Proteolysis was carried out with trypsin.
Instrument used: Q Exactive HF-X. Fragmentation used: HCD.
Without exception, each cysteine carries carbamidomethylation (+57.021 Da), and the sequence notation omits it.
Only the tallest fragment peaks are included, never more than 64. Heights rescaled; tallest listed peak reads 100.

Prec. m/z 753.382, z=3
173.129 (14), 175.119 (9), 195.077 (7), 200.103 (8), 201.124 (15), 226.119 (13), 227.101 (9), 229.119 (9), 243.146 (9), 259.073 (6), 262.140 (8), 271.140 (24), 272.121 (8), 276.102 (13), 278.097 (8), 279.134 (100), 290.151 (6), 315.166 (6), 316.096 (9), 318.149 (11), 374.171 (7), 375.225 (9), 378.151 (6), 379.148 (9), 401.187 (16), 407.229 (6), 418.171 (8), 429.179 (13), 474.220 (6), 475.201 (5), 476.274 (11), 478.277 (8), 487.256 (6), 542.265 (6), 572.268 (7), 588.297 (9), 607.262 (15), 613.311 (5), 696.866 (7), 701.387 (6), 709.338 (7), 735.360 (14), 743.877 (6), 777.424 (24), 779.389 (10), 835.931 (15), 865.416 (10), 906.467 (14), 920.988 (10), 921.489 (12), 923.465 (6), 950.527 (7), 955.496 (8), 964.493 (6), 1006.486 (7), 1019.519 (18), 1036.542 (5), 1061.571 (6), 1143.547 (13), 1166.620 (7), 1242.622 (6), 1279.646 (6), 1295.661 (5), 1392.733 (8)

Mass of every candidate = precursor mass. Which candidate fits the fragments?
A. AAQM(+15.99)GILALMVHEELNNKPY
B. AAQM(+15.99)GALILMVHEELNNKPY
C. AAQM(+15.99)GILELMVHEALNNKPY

Choice A, AAQM(+15.99)GILALMVHEELNNKPY.

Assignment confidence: very strong, 99%
What each peak is:
243.15: a3
271.14: b3
279.13: y2
318.15: internal M(+15.99)GI
407.23: y3
418.17: b4
475.20: b5
572.27: y9++
735.36: y12-NH3++
743.88: y12++
779.39: y13++
835.93: y14++
920.99: y16++
921.49: y16++ isotope
1006.49: y8
1143.55: y9
1242.62: y10